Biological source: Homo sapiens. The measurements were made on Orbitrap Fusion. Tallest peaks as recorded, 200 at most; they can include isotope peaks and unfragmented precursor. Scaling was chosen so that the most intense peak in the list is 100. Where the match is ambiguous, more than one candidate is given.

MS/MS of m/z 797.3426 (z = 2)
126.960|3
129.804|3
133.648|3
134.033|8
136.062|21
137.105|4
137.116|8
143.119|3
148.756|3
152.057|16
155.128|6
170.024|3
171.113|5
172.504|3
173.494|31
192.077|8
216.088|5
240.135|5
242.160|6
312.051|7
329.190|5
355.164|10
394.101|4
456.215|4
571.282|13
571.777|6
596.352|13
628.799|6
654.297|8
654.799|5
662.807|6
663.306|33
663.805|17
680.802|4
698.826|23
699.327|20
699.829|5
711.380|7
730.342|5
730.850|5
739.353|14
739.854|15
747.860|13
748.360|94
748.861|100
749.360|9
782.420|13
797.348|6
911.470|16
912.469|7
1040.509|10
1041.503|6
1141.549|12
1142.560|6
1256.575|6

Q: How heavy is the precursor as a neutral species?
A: The expression (m/z − 1.00728) × 2 evaluates to 1592.671 Da.

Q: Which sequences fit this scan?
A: VAS(+79.97)DTEEADR(+10.01)TSSK(+8.01) (99%)

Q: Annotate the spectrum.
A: 155.128 y1, 242.160 y2, 329.190 y3, 596.352 y5, 711.380 y6, 782.420 y7, 911.470 y8, 1040.509 y9, 1141.549 y10, 571.282 y10(2+), 1256.575 y11, 628.799 y11(2+), 171.113 b2, 137.116 y1-H2O, 663.306 y12-H3PO4(2+), 698.826 y13-H3PO4(2+), 240.135 b3-H3PO4, 355.164 b4-H3PO4, 143.119 a2, 748.360 precursor-H3PO4(2+), 797.348 precursor(2+), 571.777 y10(2+)+i, 663.805 y12-H3PO4(2+)+i, 699.327 y13-H3PO4(2+)+i, 699.829 y13-H3PO4(2+)+2i, 748.861 precursor-H3PO4(2+)+i, 749.360 precursor-H3PO4(2+)+2i, 912.469 y8+i, 1041.503 y9+i, 1142.560 y10+i

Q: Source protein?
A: Arginine-glutamic acid dipeptide repeats protein (RERE, Q9P2R6), residues 654 to 667.

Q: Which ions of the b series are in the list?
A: b2.